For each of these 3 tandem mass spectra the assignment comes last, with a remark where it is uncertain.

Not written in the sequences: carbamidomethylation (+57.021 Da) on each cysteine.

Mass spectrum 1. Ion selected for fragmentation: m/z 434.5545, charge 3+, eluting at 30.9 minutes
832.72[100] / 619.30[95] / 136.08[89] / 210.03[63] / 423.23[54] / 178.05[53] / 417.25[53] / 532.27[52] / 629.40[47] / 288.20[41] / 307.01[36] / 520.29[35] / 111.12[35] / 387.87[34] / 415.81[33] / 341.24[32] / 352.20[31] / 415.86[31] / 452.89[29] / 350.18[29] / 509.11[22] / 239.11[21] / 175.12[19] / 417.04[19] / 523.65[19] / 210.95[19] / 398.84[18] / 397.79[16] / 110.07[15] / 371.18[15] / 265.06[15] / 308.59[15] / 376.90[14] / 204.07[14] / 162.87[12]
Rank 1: THLAPYSDELR, 90%
Peak labels: 110.07 immonium H, 136.08 immonium Y, 175.12 y1, 239.11 b2, 288.20 y2, 352.20 b3, 417.25 y3, 423.23 b4, 520.29 b5, 532.27 y4, 619.30 y5

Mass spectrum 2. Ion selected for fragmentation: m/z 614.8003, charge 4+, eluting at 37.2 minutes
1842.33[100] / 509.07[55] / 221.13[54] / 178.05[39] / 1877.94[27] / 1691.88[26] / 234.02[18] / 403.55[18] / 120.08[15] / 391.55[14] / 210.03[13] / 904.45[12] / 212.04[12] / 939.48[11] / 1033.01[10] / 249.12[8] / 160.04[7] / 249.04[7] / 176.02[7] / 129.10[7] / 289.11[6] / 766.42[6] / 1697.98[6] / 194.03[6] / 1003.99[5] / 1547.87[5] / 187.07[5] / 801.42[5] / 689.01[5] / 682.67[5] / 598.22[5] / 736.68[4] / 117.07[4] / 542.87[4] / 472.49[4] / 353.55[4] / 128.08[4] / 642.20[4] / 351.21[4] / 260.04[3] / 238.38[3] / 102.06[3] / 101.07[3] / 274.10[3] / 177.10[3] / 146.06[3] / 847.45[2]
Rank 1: TFGSGEADCGLRPLFEKKSLED, 60%
Peak labels: 102.06 immonium E, 120.08 immonium F, 221.13 a2, 249.12 b2, 274.10 internal-SGE, 736.68 y20^3, 766.42 y13^2, 939.48 y16^2, 1003.99 y17^2, 1691.88 y14, 1877.94 y16

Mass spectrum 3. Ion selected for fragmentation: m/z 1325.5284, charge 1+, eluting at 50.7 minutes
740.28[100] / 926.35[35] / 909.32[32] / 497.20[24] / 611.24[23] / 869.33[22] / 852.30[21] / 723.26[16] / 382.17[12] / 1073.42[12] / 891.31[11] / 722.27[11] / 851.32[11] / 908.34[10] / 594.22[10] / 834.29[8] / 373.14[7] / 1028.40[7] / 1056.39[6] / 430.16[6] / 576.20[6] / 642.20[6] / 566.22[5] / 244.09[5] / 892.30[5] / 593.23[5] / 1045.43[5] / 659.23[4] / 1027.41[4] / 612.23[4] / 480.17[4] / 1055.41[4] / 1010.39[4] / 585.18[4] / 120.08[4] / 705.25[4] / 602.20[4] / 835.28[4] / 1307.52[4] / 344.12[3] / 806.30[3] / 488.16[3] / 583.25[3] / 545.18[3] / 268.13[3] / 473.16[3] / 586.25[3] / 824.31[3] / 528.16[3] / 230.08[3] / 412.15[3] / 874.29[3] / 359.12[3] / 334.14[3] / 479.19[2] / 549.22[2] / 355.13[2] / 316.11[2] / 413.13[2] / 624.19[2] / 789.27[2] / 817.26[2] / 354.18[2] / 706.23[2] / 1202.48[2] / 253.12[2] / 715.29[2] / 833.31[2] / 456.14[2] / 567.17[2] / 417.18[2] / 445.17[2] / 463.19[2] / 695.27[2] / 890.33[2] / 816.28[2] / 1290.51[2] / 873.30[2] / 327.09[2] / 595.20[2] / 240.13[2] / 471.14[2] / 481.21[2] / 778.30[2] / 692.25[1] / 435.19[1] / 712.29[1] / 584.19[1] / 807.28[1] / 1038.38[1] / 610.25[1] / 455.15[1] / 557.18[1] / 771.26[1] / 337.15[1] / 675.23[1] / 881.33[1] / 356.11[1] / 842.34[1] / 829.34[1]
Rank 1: [-17.0265]-QGVNDNEEGFFS, 99%
Peak labels: 120.08 immonium F, 230.08 internal-ND, 240.13 a3, 244.09 internal-NE, 253.12 y2, 268.13 b3, 316.11 internal-EEG, 334.14 internal-EGF, 344.12 internal-NDN, 354.18 a4, 355.13 internal-NEE-H2O, 359.12 internal-DNE, 373.14 internal-NEE, 382.17 b4, 430.16 internal-NEEG, 473.16 internal-NDNE, 481.21 internal-EGFF, 488.16 internal-DNEE, 497.20 b5, 583.25 a6, 586.25 y5, 593.23 b6-H2O, 594.22 b6-NH3, 611.24 b6, 712.29 a7, 715.29 y6, 722.27 b7-H2O, 723.26 b7-NH3, 740.28 b7, 829.34 y7, 851.32 b8-H2O, 852.30 b8-NH3, 869.33 b8, 908.34 b9-H2O, 909.32 b9-NH3, 926.35 b9, 1045.43 a10, 1055.41 b10-H2O, 1056.39 b10-NH3, 1073.42 b10, 1202.48 b11-H2O, 1307.52 precursor-H2O

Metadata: The sample was obtained from Homo sapiens. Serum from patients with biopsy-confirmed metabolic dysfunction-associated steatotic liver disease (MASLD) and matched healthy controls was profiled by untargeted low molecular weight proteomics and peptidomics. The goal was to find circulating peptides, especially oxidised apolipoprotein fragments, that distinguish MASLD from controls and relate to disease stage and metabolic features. Serum extracted with two acetonitrile-based methods (low molecular weight proteomics with trypsin digestion; endogenous peptidomics); untargeted LC-MS/MS on Q Exactive, label free, analysed with PEAKS. Digestion protocol: none (no protease). Analysis was carried out on Q Exactive.